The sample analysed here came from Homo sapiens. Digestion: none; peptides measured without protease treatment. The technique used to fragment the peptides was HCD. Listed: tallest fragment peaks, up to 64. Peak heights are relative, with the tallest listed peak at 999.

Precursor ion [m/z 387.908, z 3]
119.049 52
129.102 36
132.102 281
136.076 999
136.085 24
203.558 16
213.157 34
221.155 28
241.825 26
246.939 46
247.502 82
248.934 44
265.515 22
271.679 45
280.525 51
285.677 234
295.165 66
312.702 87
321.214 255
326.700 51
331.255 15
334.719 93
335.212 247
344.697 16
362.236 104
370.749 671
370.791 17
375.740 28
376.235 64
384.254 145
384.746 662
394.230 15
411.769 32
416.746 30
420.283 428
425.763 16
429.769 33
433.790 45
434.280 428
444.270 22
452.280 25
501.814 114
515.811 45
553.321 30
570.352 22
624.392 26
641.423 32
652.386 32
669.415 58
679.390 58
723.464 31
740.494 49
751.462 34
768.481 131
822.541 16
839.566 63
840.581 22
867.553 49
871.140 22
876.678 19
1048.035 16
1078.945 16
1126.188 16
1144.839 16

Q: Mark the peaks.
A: y1 (132.102), y2 (295.165), y3 (394.230), b3^2 (221.155), b4 (570.352), b4^2 (285.677), b5 (669.415), b5^2 (335.212), b6 (768.481), b6^2 (384.746), b7 (867.553), b7^2 (434.280), b8^2 (515.811), y7-NH3^2 (416.746), b4-NH3 (553.321), b5-NH3 (652.386), b5-NH3^2 (326.700), b6-NH3 (751.462), b6-H2O^2 (375.740), b6-NH3^2 (376.235), b7-NH3^2 (425.763), a5 (641.423), a6 (740.494), imm(Y) (136.076)

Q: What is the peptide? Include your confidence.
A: RRKEVVVYL
Estimated confidence: secure, 99%

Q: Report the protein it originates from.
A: Nuclear pore complex protein Nup98-Nup96 (NUP98, P52948), residues 795 to 803.

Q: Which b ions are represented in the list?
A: b3, b4, b5, b6, b7 and b8.